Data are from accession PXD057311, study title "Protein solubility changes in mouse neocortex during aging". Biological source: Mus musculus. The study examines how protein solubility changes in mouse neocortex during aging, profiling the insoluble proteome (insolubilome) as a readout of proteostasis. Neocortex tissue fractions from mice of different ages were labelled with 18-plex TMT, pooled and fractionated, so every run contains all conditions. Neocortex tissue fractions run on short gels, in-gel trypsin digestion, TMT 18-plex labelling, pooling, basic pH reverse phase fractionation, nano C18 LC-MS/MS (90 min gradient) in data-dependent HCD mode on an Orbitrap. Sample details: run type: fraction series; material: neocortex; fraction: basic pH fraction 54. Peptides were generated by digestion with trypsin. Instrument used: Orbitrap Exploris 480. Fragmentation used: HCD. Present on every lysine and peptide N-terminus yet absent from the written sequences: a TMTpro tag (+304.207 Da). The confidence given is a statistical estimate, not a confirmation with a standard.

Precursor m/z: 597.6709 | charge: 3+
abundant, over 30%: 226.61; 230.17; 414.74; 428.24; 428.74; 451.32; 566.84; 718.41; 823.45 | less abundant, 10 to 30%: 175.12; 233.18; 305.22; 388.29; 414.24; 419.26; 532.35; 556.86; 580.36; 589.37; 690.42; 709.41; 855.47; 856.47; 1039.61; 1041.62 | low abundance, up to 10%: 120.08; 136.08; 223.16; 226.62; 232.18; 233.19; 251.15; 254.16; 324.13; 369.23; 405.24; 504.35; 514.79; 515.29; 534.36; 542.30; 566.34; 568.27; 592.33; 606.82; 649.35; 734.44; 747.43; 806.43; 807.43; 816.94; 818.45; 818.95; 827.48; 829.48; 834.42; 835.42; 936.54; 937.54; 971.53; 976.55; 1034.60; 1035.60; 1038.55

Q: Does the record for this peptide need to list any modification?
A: No, there is none to report.

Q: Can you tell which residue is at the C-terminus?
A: Residue: lysine (K).

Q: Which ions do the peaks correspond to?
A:
305.22 → cleaved tag
324.13 → int(GEH)
419.26 → b1
428.24 → b5++
451.32 → y1
504.35 → a2
532.35 → b2
580.36 → y2
589.37 → b3
690.42 → a4
709.41 → y3
718.41 → b4
806.43 → y4-NH3
823.45 → y4
827.48 → a5
855.47 → b5
856.47 → b5 isotope
936.54 → y5

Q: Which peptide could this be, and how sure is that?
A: NIGEHINEEK [99%]

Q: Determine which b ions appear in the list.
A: b1, b2, b3, b4 and b5.

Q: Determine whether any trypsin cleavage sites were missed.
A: None.